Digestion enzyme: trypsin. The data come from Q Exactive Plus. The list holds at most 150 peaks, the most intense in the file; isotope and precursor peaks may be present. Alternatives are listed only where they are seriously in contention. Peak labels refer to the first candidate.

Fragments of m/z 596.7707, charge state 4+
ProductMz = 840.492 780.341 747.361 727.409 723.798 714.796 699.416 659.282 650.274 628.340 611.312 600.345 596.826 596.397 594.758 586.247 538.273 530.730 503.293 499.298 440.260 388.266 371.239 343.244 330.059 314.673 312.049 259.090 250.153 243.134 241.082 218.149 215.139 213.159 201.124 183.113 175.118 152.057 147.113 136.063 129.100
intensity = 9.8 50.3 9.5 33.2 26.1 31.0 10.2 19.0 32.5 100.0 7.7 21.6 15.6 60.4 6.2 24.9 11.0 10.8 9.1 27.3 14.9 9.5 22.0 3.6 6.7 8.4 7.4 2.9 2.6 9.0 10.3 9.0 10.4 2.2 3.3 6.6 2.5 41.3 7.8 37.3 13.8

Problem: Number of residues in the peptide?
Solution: Its length is 19 residues.

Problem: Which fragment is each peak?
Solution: [(147.11, "y1+"), (218.15, "y2+"), (503.29, "y4+"), (747.36, "y6+"), (586.25, "y14+++"), (371.24, "b3+"), (499.30, "b4+"), (250.15, "b4++"), (628.34, "b5+"), (314.67, "b5++"), (727.41, "b6+"), (840.49, "b7+"), (201.12, "y2-NH3+"), (530.73, "y9-H3PO4++"), (594.76, "y10-H3PO4++"), (659.28, "y11-H3PO4++"), (723.80, "y12-H3PO4++"), (780.34, "y13-H3PO4++"), (611.31, "b5-NH3+"), (343.24, "a3+"), (600.35, "a5+"), (699.42, "a6+"), (213.16, "VL internal"), (215.14, "TI internal"), (241.08, "EE-H2O internal"), (243.13, "LE internal"), (259.09, "EE internal")]

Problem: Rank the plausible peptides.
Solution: RTIQEVLEEQS[+79.9663]EDEDREAK
Certainty: 99%

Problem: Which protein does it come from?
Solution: DNA ligase 1 (LIG1, P18858), residues 131 to 149.